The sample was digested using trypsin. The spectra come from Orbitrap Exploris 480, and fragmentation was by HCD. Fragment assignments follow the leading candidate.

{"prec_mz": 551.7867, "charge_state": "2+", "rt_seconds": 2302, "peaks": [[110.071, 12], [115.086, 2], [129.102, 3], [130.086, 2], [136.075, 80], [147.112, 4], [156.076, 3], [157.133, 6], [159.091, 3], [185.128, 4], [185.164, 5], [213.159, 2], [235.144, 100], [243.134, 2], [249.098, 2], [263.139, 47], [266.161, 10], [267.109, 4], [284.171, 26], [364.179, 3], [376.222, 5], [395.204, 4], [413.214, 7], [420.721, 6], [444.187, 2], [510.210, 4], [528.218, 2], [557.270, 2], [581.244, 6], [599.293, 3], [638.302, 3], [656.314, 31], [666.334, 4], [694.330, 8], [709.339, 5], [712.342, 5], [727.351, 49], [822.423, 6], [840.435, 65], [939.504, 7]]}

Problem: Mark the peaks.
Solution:
147.11	y1+
284.17	y2+
413.21	y3+
599.29	y4+
656.31	y5+
727.35	y6+
364.18	y6++
840.44	y7+
420.72	y7++
939.50	y8+
263.14	b2+
376.22	b3+
129.10	y1-H2O+
130.09	y1-NH3+
266.16	y2-H2O+
395.20	y3-H2O+
638.30	y5-H2O+
709.34	y6-H2O+
822.42	y7-H2O+
235.14	a2+
157.13	int IA-CO
185.13	int IA
185.16	int VI-CO
213.16	int VI
249.10	int EH-H2O
267.11	int EH
444.19	int AGWE
510.21	int GWEH
110.07	immonium H
136.08	immonium Y
159.09	immonium W

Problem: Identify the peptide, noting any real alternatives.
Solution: YVIAGWEHK (confidence 99%)